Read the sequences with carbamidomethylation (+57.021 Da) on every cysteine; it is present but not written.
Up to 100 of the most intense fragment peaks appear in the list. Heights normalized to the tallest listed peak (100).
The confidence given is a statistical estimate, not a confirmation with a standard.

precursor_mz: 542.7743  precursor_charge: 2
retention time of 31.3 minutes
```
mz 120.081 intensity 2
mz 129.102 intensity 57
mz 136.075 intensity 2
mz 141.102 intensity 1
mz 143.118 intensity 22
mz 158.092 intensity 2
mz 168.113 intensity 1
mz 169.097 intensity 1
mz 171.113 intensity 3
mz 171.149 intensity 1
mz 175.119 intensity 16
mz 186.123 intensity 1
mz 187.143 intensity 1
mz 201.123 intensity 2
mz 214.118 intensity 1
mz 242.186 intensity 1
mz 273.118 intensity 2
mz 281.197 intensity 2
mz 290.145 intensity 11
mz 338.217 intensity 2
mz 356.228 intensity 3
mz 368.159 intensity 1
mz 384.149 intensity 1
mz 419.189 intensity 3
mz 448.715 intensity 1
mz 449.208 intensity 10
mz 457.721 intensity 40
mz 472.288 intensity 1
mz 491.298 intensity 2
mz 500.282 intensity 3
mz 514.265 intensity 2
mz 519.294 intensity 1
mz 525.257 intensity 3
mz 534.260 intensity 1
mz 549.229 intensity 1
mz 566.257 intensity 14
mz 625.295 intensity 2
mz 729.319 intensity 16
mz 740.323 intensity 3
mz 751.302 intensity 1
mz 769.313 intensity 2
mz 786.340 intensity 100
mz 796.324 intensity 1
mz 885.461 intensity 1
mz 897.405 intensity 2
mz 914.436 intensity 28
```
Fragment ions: imm F (120.081), imm Y (136.075), a1 (143.118), y1-NH3 (158.092), b1 (171.113), y1 (175.119), int KG (186.123), y2-NH3 (273.118), b2-H2O (281.197), y2 (290.145), b3-H2O (338.217), b3 (356.228), int GYF (368.159), y3 (419.189), y7-H2O²⁺ (448.715), y7-NH3²⁺ (449.208), y7²⁺ (457.721), a4 (491.298), b4 (519.294), prec-NH3²⁺ (534.260), y4-NH3 (549.229), y4 (566.257), y5 (729.319), y6-NH3 (769.313), y6 (786.340), y7-NH3 (897.405), y7 (914.436)
Rank 1: [+42.0106]-KKGYFEDR
Match probability: 0.99
PTMs: acetylation on the N-terminus | Molecular formula: C49H73N13O15 | Theoretical neutral mass: 1083.5349 Da | Error: -0.8 ppm | Matched intensity: 77% | Taxon: Homo sapiens

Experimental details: The sample was sourced from Homo sapiens. Fragmentation used: HCD.